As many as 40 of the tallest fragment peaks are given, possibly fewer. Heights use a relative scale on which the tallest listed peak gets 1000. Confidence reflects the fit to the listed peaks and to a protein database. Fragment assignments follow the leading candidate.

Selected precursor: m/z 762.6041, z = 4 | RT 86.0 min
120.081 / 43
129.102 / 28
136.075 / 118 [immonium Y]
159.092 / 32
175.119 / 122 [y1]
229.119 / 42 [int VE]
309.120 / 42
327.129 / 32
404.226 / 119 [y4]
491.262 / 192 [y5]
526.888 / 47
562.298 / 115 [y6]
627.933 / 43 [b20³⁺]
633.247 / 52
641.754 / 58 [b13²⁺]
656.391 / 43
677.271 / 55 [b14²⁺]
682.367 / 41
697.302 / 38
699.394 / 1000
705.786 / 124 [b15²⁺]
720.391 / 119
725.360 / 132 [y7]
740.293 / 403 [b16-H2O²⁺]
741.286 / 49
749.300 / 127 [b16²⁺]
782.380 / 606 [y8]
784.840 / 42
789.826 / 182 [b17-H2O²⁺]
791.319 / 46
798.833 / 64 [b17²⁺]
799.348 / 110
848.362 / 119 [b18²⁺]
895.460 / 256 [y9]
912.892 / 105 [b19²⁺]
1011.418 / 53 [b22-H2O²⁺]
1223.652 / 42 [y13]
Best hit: DDDGHGTHTSSTAAGSVVEGASLLGYASGTAR - probable
Modified residues: none
Elemental formula: C124H195N39O51
Calculated monoisotopic mass: 3046.3864 Da
Error: +0.3 ppm
Intensity explained: 64%
Order taken from the database: D1-A13, A21-L23, G29-A31

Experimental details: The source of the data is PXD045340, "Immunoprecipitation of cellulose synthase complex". The sample was sourced from Arabidopsis thaliana. Peptides were produced with trypsin as the protease. Mass spectrometer: Q Exactive. Fragmentation method: HCD.